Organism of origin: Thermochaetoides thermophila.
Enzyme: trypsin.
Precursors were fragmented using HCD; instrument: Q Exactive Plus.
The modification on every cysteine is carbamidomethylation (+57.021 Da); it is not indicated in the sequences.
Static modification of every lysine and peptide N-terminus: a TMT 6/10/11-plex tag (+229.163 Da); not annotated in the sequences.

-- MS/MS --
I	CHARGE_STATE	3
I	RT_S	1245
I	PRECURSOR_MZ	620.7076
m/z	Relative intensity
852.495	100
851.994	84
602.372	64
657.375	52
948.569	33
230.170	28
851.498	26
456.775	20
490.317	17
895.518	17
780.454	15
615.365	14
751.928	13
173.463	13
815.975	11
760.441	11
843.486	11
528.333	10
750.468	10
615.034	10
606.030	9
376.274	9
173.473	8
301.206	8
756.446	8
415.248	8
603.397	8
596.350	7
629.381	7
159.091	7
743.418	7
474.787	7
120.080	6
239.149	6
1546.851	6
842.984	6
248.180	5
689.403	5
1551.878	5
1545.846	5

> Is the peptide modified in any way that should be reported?
Negative.

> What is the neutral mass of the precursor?
1859.101 Da, which is the difference m/z − 1.00728 multiplied by 3.

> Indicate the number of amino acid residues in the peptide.
A total of 12 residues.

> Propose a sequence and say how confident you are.
ANLEVRPTFINK
Conf.: 0.99

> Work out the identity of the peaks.
y1 at 376.274 | y2 at 490.317 | y3 at 603.397 | y4 at 750.468 | y6 at 948.569 | y6 2+ at 474.787 | y8 2+ at 602.372 | y11 2+ at 780.454 | b1 at 301.206 | b2 at 415.248 | b3 at 528.333 | b4 at 657.375 | b5 at 756.446 | b6 2+ at 456.775 | b6-NH3 at 895.518 | a4 at 629.381 | p-NH3 3+ at 615.034 | immonium F at 120.080 | cleaved tag at 230.170 | p-NH3 3+ isotope at 615.365

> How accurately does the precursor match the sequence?
theoretical_mz=620.7084; error=-1.3 ppm.

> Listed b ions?
b1, b2, b3, b4, b5 and b6.